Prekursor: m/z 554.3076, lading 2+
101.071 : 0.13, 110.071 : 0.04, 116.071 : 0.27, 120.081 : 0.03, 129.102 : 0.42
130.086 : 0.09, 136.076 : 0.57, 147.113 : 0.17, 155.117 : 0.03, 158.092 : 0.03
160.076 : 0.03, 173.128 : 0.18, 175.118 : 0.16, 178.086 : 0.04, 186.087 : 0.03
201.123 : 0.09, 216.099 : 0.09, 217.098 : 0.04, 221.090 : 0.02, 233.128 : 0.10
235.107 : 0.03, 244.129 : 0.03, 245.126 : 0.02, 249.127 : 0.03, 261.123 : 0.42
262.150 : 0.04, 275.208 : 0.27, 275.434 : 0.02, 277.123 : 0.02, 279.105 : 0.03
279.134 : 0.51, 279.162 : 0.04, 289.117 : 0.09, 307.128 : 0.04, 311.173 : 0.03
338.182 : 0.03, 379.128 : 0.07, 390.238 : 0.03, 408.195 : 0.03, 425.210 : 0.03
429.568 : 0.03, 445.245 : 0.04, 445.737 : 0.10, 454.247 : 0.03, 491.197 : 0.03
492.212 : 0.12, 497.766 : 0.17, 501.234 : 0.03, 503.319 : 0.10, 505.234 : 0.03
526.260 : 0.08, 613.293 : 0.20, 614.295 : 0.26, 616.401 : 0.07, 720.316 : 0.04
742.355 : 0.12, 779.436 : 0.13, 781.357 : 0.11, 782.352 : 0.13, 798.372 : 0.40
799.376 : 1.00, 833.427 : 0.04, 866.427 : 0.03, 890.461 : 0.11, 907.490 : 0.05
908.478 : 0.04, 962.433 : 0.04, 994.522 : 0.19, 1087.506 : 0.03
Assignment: LSQM[Dioxidation]ILDKK
Certainty: 90%
Error: +0.1 ppm | Backbone bonds with an ion: 8 of 8 | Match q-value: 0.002 | From protein: 26S proteasome non-ATPase regulatory subunit 11 (PSMD11, O00231) | Position in protein: 365-373 | Species: Homo sapiens | Measured neutral mass: 1106.601 Da
Assigned peaks: 129.102 (y(1)-H2O+); 275.208 (y(2)+); 994.522 (y(8)+); 173.128 (a(2)+); 497.766 (y(8)++); 147.113 (y(1)+); 779.436 (y(6)+); 101.071 (imm(Q)); 492.212 (b(4)+); 890.461 (y(7)-NH3+); 445.737 (y(7)-NH3++); 503.319 (y(4)+); 201.123 (b(2)+); 130.086 (y(1)-NH3+); 616.401 (y(5)+); 379.128 (internal-SQM[Dioxidation]); 907.490 (y(7)+); 445.245 (y(7)-H2O++); 454.247 (y(7)++); 390.238 (y(3)+); 505.234 (internal-M[Dioxidation]ILD); 311.173 (b(3)-H2O+)

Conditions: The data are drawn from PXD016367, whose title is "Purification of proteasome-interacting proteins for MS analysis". Organism(s): Homo sapiens. Sample details: strain: HCT116; material: cells; genotype: PSMD6-EGFP-3xFLAG knock-in (homozygous); treatment: formaldehyde cross-linking 0.2%; extract: anti-FLAG pull-down, FLAG peptide elution. Peptides were produced with trypsin as the protease. The instrument was Q Exactive, and the fragmentation method was HCD.